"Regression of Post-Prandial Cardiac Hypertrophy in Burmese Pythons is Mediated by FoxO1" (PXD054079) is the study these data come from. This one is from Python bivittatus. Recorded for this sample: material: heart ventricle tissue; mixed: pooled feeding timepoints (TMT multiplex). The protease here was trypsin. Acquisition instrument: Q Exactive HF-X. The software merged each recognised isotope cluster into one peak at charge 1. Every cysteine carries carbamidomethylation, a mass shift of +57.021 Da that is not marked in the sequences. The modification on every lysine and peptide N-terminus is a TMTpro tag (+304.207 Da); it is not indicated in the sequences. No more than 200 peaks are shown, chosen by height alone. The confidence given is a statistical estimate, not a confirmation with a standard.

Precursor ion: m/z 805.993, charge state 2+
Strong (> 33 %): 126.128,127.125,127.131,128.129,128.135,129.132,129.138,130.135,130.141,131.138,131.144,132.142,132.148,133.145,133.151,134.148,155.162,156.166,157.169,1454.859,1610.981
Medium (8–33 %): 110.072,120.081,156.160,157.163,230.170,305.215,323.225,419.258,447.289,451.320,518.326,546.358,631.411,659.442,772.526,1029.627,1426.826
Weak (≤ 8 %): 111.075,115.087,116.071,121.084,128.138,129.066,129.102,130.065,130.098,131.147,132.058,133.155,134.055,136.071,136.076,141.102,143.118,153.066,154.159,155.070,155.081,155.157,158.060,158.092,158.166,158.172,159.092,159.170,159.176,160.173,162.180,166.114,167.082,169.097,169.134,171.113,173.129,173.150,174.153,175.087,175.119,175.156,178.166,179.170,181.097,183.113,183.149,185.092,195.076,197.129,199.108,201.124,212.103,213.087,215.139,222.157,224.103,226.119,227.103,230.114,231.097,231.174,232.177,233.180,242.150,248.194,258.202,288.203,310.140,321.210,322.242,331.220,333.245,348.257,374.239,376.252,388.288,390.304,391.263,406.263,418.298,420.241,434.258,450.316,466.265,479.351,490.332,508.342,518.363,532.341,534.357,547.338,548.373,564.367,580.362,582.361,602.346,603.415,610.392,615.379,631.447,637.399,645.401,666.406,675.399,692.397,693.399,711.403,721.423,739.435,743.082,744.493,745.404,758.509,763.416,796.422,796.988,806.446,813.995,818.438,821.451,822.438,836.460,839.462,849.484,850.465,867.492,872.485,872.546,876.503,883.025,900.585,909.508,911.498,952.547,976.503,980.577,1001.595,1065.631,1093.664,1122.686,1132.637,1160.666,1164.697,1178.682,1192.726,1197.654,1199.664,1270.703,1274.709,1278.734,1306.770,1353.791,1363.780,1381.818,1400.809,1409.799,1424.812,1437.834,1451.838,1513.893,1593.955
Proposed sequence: ILAGLQEMK, probability 90%
Modified residues: only the fixed ones
Molecular formula: C60[13C]14H129N13[15N]4O19S
Calculated monoisotopic mass: 1609.9722 Da
Intensity explained: 62%
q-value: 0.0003
Source protein: Tumor necrosis factor receptor superfamily member 10B-like isoform X1 (LOC103064527, A0A9F2WA28)
Residues: 364-372
Taxon: Python bivittatus
Measured neutral mass: 1609.971 Da
Fragment matches: reporter at 126.128; reporter at 127.125; reporter at 127.131; reporter at 128.129; reporter at 128.135; reporter at 128.138; reporter at 129.132; reporter at 129.138; reporter at 130.135; reporter at 130.141; reporter at 131.138; reporter at 131.144; reporter at 131.147; reporter at 132.142; reporter at 132.148; reporter at 133.145; reporter at 133.151; reporter at 133.155; reporter at 134.148; cleaved tag at 305.215; a1 at 390.304; b1 at 418.298; y1 at 451.320; y2 at 582.361; a4 at 631.447; b4 at 659.442; y3-H2O at 693.399; y3 at 711.403; b5 at 772.526; precursor-H2O(2+) at 796.988; y4-H2O at 821.451; y4-NH3 at 822.438; y4 at 839.462; b6 at 900.585; y5 at 952.547; b7 at 1029.627; b8 at 1160.666; precursor at 1610.981